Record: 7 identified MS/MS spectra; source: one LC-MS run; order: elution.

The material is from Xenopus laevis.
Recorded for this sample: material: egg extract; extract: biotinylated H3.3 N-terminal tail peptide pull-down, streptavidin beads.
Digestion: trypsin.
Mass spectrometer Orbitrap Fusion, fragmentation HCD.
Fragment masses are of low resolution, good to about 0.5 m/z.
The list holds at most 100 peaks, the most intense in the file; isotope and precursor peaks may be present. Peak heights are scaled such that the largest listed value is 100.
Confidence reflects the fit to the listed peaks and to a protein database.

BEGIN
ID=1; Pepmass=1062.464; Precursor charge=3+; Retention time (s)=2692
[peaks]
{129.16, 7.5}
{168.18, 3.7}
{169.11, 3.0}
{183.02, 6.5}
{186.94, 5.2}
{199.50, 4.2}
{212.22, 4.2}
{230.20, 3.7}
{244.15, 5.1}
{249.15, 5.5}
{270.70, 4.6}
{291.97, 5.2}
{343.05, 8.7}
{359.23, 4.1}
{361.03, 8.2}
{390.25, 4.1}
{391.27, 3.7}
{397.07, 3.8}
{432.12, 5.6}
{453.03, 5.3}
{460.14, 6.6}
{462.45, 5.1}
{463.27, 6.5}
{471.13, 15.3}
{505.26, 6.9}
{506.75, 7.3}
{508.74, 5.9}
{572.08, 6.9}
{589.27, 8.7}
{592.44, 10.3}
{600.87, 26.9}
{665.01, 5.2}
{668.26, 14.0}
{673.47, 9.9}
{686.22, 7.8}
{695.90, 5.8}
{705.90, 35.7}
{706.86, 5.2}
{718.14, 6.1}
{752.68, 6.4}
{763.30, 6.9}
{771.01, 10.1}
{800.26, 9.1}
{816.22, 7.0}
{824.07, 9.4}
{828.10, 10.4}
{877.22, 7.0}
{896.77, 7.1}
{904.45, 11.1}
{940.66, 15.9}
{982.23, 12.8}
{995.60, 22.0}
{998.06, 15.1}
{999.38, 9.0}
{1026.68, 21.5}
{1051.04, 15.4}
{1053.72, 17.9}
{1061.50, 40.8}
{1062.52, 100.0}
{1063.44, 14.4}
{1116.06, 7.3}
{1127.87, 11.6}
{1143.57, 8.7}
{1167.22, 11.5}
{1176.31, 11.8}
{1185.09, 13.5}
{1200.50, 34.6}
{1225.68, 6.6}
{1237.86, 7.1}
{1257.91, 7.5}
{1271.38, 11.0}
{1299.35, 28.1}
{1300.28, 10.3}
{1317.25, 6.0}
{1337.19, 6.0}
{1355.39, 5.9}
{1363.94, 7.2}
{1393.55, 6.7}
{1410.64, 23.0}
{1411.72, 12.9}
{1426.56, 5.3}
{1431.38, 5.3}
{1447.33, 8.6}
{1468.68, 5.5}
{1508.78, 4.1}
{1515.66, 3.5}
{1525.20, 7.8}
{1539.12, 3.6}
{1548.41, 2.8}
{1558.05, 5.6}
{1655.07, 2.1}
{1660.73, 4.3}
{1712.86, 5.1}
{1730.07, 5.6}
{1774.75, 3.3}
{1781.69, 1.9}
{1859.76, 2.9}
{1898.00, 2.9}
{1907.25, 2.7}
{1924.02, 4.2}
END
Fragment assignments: y3 at 390.25, y4 at 505.26, y5 at 668.26, y9 at 1143.57, y10 at 1200.50, y10^2+ at 600.87, y12 at 1410.64, y12^2+ at 705.90, y13^2+ at 763.30, y14^2+ at 828.10, y16^2+ at 940.66, y17^2+ at 998.06, y18^2+ at 1026.68, y23^2+ at 1299.35, y24^2+ at 1363.94, b4 at 361.03, b5 at 460.14, b6 at 589.27, b16 at 1660.73, y12-17 at 1393.55, b4-18 at 343.05, b8-18 at 800.26, a5 at 432.12, y20^2+ or b22^2+ at 1127.87, y12 M+1 at 1411.72
First choice: TDSGVETQNSDGNPEEDPLGPNTYYDRSK, probability 99%
Intensity explained: 34%
Bonds covered: 14 of 28
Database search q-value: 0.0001

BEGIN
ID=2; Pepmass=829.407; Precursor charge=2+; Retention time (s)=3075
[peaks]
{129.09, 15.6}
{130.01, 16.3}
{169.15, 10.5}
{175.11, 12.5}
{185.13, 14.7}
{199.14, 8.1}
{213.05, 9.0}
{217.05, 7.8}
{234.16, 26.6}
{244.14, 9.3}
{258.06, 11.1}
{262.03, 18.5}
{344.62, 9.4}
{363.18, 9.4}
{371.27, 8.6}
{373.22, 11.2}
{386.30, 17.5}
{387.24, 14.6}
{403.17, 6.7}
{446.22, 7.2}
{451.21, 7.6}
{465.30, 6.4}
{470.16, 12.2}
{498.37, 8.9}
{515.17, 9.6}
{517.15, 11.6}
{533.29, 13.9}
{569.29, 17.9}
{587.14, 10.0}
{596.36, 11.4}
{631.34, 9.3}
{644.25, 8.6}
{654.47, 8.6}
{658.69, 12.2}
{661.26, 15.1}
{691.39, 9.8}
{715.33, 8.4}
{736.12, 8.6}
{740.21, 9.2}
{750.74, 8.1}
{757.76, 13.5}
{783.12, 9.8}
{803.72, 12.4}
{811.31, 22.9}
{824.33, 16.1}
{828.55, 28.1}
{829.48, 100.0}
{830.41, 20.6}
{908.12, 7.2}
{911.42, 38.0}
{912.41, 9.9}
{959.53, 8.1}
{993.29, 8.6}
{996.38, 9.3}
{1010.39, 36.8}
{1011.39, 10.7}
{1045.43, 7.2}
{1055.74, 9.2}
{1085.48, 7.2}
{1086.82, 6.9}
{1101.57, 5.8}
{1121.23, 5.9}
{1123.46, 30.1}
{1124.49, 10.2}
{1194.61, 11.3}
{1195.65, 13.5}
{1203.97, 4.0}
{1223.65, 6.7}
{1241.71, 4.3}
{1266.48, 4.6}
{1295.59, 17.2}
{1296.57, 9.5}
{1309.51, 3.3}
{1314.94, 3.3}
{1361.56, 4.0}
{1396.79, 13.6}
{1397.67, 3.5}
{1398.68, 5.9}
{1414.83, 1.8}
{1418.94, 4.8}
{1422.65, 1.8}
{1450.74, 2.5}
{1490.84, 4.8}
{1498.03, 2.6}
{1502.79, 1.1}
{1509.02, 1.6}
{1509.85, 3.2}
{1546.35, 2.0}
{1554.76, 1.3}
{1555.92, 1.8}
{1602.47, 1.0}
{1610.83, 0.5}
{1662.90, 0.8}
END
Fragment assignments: y4 at 533.29, y5 at 661.26, y6 at 824.33, y7 at 911.42, y8 at 1010.39, y9 at 1123.46, y10 at 1194.61, y11 at 1295.59, y12 at 1396.79, b2 at 262.03, b3 at 363.18, y1-18 at 129.09, y1-17 at 130.01, y2-18 at 258.06, y4-18 at 515.17, y5-17 at 644.25, b2-18 at 244.14, b4-18 at 446.22, b5-18 at 517.15, b6-17 at 631.34, a2 at 234.16, y7 M+1 at 912.41, y8 M+1 at 1011.39, y9 M+1 at 1124.49, y11 M+1 at 1296.57, y12 M+1 at 1397.67
First choice: NFTTALVSYQEQEK, probability 99%
Intensity explained: 38%
Bonds covered: 9 of 13
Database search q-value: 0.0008

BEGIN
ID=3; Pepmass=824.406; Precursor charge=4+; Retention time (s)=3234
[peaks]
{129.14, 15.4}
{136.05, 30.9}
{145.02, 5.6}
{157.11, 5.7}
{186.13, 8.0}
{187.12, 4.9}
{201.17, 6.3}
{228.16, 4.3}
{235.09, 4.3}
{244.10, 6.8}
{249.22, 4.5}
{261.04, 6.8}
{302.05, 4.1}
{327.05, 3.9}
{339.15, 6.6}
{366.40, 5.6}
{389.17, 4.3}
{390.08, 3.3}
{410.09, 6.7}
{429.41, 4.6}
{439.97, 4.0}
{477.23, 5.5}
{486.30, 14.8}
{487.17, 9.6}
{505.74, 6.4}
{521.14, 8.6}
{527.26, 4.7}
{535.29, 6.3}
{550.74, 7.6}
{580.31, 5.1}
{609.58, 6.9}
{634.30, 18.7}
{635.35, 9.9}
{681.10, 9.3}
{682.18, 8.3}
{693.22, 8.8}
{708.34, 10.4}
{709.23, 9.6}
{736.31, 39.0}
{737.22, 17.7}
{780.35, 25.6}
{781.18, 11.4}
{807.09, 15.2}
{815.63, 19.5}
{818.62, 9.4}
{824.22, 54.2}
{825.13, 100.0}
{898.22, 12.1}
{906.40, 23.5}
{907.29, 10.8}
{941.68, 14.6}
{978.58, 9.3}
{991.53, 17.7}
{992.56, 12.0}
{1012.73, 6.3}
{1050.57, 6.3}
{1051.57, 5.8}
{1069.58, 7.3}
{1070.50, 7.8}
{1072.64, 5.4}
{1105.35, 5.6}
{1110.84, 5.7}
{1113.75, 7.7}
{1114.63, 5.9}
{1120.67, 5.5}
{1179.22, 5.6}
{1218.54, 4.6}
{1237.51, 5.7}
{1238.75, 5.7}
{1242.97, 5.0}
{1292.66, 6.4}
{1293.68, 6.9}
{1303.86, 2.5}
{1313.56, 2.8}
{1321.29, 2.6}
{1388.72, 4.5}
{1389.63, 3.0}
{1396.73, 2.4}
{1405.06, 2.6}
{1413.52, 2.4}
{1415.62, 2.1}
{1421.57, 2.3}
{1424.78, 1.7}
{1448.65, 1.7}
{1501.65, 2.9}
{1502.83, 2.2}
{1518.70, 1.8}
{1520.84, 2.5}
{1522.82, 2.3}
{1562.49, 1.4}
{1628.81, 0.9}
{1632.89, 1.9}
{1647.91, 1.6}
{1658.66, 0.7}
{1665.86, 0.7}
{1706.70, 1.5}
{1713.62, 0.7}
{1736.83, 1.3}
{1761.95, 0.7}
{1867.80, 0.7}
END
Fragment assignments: y4 at 389.17, y5 at 486.30, y10 at 1050.57, y12 at 1292.66, y16^2+ at 898.22, y17^2+ at 941.68, y19^2+ at 1012.73, y20^2+ at 1070.50, y21^2+ at 1113.75, b4 at 521.14, b4^2+ at 261.04, b5 at 634.30, b8 at 906.40, b9 at 1069.58, b9^2+ at 535.29, b13 at 1413.52, b25^2+ at 1405.06, y2-17 at 201.17, y13-17 at 1388.72, a1 at 129.14, b15-18^2+ or y15-18^2+ at 815.63, imm. Y at 136.05, b5 M+1 at 635.35, b8 M+1 at 907.29, y13-17 M+1 at 1389.63
First choice: RNSYISGQYSDAASFQNLNQHLNSLPNGAK, probability 90%
Intensity explained: 30%
Bonds covered: 12 of 29
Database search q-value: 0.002
Source protein: Glucose-6-phosphate 1-dehydrogenase (g6pd.L, A0A8J1LEI1)

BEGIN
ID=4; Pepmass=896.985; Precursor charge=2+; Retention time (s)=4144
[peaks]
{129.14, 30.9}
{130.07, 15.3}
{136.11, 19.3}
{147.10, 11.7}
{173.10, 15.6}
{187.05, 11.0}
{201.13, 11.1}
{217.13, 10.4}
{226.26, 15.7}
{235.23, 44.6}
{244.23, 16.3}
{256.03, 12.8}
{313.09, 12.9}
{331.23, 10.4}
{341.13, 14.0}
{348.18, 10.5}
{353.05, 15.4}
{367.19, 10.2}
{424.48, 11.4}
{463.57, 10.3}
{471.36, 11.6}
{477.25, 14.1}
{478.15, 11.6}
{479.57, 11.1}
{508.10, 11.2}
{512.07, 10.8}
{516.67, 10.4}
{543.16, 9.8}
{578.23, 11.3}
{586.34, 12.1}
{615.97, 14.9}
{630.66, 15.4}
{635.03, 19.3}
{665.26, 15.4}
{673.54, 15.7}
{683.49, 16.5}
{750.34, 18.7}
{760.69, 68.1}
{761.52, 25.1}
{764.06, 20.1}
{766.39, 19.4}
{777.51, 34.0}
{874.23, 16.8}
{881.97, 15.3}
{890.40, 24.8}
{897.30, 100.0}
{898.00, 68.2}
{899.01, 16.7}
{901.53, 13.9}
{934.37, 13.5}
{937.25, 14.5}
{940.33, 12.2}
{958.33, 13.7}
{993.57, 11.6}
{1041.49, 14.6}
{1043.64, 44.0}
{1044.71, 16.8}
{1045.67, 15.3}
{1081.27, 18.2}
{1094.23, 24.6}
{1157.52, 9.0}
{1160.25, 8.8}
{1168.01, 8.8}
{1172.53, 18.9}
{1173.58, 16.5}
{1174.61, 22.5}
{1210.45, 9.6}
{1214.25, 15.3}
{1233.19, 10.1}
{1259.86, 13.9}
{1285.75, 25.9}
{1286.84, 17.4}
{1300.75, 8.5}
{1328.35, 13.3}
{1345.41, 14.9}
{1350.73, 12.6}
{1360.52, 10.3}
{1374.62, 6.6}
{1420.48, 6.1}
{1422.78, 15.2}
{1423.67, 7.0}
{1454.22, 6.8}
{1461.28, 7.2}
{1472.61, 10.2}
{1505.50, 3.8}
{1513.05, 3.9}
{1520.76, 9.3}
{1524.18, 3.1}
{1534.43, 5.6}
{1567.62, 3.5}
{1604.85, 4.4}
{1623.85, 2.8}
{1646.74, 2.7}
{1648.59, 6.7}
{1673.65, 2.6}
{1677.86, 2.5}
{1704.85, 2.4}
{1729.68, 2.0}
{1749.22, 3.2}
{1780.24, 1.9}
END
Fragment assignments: y3 at 331.23, y11 at 1043.64, y12 at 1172.53, y13 at 1285.75, y14 at 1422.78, y15^2+ at 760.69, b5 at 508.10, b7 at 750.34, b17 at 1646.74, y1-18 at 129.14, b3-18 at 256.03, b4-18 at 353.05, y1 or a2 at 147.10, y11 M+1 at 1044.71, y13 M+1 at 1286.84, y14 M+1 at 1423.67
First choice: SSVPHLEPLAAACSVALK, probability 95%
Intensity explained: 22%
Bonds covered: 7 of 17
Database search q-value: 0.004

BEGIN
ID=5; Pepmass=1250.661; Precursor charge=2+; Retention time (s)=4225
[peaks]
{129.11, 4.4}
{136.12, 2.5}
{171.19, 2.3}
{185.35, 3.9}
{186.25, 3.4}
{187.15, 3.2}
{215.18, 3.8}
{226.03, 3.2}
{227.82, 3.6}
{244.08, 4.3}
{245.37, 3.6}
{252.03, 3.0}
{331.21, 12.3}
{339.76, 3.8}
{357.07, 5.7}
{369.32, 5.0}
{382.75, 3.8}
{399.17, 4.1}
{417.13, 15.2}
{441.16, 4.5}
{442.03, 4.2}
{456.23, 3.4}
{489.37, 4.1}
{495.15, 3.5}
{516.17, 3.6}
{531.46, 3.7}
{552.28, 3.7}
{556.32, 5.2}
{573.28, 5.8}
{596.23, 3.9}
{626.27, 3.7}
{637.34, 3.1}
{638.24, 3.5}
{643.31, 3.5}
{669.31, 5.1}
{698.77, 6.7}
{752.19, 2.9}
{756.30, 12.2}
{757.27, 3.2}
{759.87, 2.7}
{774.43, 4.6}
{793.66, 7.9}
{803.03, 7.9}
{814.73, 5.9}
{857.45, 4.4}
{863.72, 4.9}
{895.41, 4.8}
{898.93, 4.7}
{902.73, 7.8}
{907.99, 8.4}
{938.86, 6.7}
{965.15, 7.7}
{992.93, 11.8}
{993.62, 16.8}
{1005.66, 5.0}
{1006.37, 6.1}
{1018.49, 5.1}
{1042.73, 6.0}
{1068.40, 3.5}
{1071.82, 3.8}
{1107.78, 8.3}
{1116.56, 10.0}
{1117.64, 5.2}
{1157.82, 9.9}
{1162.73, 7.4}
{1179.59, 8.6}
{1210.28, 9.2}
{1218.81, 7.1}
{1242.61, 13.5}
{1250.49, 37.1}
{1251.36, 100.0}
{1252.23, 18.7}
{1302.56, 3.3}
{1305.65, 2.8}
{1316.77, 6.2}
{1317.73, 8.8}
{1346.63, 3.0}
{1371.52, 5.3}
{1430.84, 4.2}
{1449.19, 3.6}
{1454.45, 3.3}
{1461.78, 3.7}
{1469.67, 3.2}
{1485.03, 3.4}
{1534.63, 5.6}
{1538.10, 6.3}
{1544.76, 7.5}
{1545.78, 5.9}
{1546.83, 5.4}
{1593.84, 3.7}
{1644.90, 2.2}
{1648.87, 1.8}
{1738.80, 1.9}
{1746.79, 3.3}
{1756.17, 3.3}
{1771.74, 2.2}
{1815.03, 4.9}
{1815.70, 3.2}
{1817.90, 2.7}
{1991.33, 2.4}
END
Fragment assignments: y2 at 244.08, y3 at 331.21, y7 at 774.43, y10 at 1116.56, y12 at 1316.77, y14 at 1544.76, y17 at 1815.03, y17^2+ at 907.99, y19^2+ at 992.93, y20^2+ at 1042.73, y22^2+ at 1157.82, b4 at 417.13, b5 at 516.17, b6 at 573.28, b9 at 857.45, y1-18 at 129.11, y17-18^2+ at 898.93, b4-18 at 399.17, precursor-17^2+ at 1242.61, y10 M+1 at 1117.64, y14 M+1 at 1545.78
First choice: VSTEVGIGNVDLSIVDKDQSISPK, probability 99%
Intensity explained: 23%
Bonds covered: 12 of 23
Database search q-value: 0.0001

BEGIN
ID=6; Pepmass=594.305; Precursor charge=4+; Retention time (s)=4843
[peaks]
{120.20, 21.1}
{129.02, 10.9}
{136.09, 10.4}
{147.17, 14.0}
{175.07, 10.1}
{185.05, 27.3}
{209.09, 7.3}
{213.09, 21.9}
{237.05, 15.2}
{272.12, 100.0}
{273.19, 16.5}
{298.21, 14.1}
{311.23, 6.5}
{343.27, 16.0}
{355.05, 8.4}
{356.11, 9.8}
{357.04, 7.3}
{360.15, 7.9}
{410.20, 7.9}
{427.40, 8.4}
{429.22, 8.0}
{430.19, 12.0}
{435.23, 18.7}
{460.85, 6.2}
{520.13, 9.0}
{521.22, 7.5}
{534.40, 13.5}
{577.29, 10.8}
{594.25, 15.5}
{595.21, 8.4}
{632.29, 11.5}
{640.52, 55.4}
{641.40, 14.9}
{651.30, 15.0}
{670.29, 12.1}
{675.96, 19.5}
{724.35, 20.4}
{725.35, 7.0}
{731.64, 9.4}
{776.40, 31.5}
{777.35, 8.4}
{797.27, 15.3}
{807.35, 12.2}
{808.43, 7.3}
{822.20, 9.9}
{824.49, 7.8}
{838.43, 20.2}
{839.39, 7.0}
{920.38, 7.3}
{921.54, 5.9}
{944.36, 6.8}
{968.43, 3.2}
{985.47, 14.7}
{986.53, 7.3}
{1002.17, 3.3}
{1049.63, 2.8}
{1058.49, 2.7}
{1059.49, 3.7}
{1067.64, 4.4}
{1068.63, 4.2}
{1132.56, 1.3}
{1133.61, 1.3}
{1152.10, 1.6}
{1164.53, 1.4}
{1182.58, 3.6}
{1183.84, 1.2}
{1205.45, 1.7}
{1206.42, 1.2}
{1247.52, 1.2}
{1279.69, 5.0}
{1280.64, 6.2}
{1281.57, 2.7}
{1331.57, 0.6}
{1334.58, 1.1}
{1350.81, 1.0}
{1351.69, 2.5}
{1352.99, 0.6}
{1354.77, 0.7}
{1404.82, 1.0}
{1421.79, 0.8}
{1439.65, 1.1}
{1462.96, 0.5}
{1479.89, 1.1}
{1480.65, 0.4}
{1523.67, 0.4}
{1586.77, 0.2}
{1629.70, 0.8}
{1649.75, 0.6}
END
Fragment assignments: y1 at 147.17, y5 at 670.29, y6 at 807.35, y7 at 920.38, y7^2+ at 460.85, y8 at 1067.64, y8^2+ at 534.40, y9 at 1182.58, y10 at 1279.69, y10^2+ at 640.52, y10^3+ at 427.40, y11^2+ at 675.96, y13^2+ at 797.27, b17^3+ at 724.35, y1-18 at 129.02, y8-18 at 1049.63, b5-18 at 651.30, imm. F at 120.20, imm. Y at 136.09, y6 M+1 at 808.43
First choice: QYYTLLNQAPDFLHRFYGK, probability 99%
Intensity explained: 31%
Bonds covered: 10 of 18
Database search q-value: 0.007

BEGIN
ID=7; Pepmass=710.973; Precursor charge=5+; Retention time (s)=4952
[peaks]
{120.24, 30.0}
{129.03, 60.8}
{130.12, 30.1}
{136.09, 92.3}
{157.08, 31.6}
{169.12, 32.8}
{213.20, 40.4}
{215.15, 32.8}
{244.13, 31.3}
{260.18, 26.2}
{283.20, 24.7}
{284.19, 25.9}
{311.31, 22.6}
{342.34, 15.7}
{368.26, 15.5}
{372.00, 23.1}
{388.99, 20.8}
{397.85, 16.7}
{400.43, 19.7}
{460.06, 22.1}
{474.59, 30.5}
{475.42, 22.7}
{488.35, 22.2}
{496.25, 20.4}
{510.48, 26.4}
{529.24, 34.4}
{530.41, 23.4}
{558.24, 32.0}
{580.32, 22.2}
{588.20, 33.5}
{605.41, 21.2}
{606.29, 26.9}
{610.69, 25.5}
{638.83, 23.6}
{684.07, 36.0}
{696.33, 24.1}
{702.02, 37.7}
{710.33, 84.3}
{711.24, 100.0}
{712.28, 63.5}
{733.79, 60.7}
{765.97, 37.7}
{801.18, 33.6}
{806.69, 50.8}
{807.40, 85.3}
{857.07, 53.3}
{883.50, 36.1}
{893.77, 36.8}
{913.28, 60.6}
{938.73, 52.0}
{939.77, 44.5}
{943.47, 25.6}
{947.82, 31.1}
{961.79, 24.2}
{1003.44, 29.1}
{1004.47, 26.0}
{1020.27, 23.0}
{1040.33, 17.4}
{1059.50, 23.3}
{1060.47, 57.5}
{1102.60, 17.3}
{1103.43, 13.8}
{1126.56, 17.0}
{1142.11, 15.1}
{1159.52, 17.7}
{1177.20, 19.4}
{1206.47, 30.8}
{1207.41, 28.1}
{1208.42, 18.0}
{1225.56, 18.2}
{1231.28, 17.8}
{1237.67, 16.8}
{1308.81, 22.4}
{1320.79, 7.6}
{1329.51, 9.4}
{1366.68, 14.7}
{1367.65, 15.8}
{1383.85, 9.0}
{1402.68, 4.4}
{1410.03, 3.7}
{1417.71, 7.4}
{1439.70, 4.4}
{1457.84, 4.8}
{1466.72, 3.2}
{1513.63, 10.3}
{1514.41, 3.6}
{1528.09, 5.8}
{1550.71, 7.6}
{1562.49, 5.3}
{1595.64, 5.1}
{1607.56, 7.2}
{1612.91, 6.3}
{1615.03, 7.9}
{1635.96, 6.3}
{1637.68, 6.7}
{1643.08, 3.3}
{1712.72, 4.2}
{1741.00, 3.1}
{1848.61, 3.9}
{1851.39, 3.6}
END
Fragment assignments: y2 at 260.18, y4^2+ at 244.13, y5 at 558.24, y8 at 938.73, y11 at 1237.67, y12 at 1366.68, y12^2+ at 684.07, y14 at 1612.91, y16^2+ at 913.28, y23^2+ at 1225.56, y28^2+ at 1528.09, b2 at 311.31, b4 at 496.25, b8 at 1003.44, b9 at 1102.60, b10 at 1159.52, b10^2+ at 580.32, b14^2+ at 765.97, y1-18 at 129.03, b14-17 at 1513.63, a2 at 283.20, imm. F at 120.24, imm. Y at 136.09, b9 M+1 at 1103.43
First choice: FYNAHIQEVGAENGPVIVFVEELGDKHAVQLK, probability 90%
Intensity explained: 27%
Bonds covered: 14 of 31
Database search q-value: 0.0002